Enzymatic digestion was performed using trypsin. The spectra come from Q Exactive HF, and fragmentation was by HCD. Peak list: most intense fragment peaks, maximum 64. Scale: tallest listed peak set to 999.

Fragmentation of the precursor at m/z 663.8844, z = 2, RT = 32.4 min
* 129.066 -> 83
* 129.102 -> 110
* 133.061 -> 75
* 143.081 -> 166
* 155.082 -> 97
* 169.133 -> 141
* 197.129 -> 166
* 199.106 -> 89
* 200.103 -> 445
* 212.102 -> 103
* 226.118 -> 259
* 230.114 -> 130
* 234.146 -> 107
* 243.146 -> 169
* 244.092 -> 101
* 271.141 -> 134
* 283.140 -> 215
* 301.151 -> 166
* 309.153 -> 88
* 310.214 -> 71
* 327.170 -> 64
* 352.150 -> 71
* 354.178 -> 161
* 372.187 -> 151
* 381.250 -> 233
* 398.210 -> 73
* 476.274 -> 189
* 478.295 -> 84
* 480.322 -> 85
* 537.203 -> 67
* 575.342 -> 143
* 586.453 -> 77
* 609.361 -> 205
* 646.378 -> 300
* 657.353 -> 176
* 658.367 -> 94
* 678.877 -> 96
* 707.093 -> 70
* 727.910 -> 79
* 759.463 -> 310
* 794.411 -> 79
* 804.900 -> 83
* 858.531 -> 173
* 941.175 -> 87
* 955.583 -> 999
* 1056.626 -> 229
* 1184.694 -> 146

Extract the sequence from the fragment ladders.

The neutral mass of the precursor (m/z 663.8844, 2+) is 1325.754 Da.

The y-ion series, read from the C-terminus, with a start of 19.018 (water plus a proton):
y2 234.146: +215.128 = a gap that could be K + S
y4 476.274: +242.128 = a gap that could be E + L/I, or K + N
y5 575.342: +99.068 = V
y6 646.378: +71.036 = A
y7 759.463: +113.085 = L/I
y8 858.531: +99.068 = V
y9 955.583: +97.052 = P
y10 1056.626: +101.043 = T
y? 1184.694: +128.068 = a gap that could be Q, or A + G
What is left from the last y ion to MH+: 142.07 = a mass that would fit A + A

b ladder as read from the N-terminus, with a proton (1.007) as the base:
b2 143.081: +142.074 = a mass that would fit A + A
b3 200.103: +57.022 = G
b4 271.141: +71.038 = A
b5 372.187: +101.046 = T

So far the sequence reads (142.074 Da)GATPVLAV(242.128 Da)(215.128 Da), with masses in place of the unread parts. Read L as L or I.

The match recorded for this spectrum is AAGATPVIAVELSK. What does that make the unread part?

142.074: AA, 142.074 by calculation
242.128: EL, 242.127 by calculation
215.128: SK, 215.127 by calculation
The peptide's calculated mass is 1325.755 Da.

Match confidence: 0.99
Peak assignments: 234.146 [y2], 476.274 [y4], 575.342 [y5], 646.378 [y6], 759.463 [y7], 858.531 [y8], 955.583 [y9], 478.295 [y9²⁺], 1056.626 [y10], 1184.694 [y12], 143.081 [b2], 200.103 [b3], 271.141 [b4], 372.187 [b5], 129.102 [y1-H2O], 354.178 [b5-H2O], 243.146 [a4], 129.066 [AG internal], 169.133 [PV-CO internal], 197.129 [PV internal], 199.106 [TP internal], 212.102 [GAT-H2O internal], 230.114 [GAT internal], 301.151 [AGAT internal], 310.214 [PVI internal], 327.170 [GATP internal], 381.250 [PVIA internal], 480.322 [PVIAV internal], 609.361 [PVIAVE internal]